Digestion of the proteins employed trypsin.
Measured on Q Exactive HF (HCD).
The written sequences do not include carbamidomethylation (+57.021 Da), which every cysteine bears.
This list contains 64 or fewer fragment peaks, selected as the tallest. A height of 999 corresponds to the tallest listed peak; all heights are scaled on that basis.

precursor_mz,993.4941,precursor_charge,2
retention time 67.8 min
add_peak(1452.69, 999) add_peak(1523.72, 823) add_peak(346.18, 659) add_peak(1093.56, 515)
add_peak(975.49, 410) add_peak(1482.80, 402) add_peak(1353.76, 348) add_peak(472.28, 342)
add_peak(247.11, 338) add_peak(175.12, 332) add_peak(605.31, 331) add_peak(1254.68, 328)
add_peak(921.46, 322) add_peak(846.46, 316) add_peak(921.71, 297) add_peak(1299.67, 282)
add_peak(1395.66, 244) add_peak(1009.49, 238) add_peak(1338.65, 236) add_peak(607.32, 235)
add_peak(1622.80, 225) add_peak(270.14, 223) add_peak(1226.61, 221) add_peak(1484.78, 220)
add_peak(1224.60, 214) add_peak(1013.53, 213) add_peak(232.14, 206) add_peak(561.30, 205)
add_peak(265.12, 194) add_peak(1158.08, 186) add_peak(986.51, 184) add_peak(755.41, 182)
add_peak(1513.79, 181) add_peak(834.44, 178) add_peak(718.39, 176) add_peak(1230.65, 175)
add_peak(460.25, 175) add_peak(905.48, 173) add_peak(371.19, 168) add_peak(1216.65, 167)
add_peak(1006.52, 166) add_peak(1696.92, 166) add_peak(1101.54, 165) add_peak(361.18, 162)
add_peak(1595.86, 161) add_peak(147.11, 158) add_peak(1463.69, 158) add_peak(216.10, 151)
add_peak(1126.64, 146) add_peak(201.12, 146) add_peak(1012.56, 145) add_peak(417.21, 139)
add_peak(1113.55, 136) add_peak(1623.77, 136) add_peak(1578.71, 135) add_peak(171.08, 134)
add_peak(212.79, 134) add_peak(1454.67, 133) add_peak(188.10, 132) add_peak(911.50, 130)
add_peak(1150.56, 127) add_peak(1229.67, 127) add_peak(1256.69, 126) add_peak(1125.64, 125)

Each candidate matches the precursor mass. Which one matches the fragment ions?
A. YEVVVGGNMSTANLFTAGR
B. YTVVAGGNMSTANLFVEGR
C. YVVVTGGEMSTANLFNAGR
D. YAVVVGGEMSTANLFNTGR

Answer: B, YTVVAGGNMSTANLFVEGR. Tally of matched b and y ions: 2 for A, 16 for B, 3 for C and 3 for D.

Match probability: 0.99
Labelled peaks: {"y1": 175.12, "y2": 232.14, "b2-H2O": 247.11, "b2": 265.12, "b3-H2O": 346.18, "y3": 361.18, "y4": 460.25, "y5": 607.32, "y7": 834.44, "y8": 905.48, "y9": 1006.52, "y10": 1093.56, "y11": 1224.60, "y12": 1338.65, "y13": 1395.66, "y14": 1452.69, "y15": 1523.72, "y16": 1622.80}
Probably co-isolated: TSVTLEVELTRPWPEVK (2+, m/z 992.54): y1 147.11, y4 472.28, y6 755.41, y8 1012.56, y9 1125.64, b11 1229.67, y10 1254.68, y11 1353.76, y12 1482.80, y14 1696.92